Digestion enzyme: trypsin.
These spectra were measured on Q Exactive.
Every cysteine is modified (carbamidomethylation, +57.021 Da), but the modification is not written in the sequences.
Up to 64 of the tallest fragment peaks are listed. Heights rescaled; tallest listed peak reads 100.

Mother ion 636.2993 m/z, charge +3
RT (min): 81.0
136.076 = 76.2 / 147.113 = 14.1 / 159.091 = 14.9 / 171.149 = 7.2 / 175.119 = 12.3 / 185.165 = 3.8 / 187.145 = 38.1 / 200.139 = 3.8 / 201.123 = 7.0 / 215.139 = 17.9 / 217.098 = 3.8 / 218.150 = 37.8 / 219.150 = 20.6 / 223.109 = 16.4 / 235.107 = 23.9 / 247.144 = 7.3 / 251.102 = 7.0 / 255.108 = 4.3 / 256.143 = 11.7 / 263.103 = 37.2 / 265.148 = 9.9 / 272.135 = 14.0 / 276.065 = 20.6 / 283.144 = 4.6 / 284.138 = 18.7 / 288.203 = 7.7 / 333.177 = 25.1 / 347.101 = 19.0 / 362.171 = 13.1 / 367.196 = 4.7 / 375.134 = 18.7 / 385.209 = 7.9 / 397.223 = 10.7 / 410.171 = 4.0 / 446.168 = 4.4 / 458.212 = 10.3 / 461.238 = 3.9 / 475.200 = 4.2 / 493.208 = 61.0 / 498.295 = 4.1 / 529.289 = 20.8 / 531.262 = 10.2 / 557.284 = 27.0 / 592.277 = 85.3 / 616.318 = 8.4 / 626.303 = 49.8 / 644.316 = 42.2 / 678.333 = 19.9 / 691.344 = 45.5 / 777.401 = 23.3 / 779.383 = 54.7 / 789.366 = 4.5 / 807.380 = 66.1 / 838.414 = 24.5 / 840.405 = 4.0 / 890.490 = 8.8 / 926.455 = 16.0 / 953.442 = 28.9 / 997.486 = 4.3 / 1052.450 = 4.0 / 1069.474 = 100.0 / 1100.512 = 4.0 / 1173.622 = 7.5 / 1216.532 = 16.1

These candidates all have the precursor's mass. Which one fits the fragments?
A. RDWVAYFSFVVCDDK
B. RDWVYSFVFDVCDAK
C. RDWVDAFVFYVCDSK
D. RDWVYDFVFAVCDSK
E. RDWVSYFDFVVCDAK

Answer: E (RDWVSYFDFVVCDAK).

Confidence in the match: 99%
Fragment annotation: imm Y = 136.076, y(1) = 147.113, imm W = 159.091, y(2)-H2O = 200.139, y(2)-NH3 = 201.123, y(2) = 218.150, FV-CO internal = 219.150, SY-CO internal = 223.109, FD-CO internal = 235.107, FV internal = 247.144, SY internal = 251.102, b(2)-NH3 = 255.108, FD internal = 263.103, b(2) = 272.135, CD internal = 276.065, y(3) = 333.177, CDA internal = 347.101, DFV internal = 362.171, VCD internal = 375.134, FDF internal = 410.171, VCDA internal = 446.168, b(3) = 458.212, DFVV internal = 461.238, y(4)-H2O = 475.200, y(4) = 493.208, a(4) = 529.289, b(4) = 557.284, y(5) = 592.277, a(5) = 616.318, b(5)-H2O = 626.303, b(5) = 644.316, y(6) = 691.344, a(6) = 779.383, b(6)-H2O = 789.366, b(6) = 807.380, y(7) = 838.414, y(8) = 953.442, b(8)-NH3 = 1052.450, b(8) = 1069.474, y(9) = 1100.512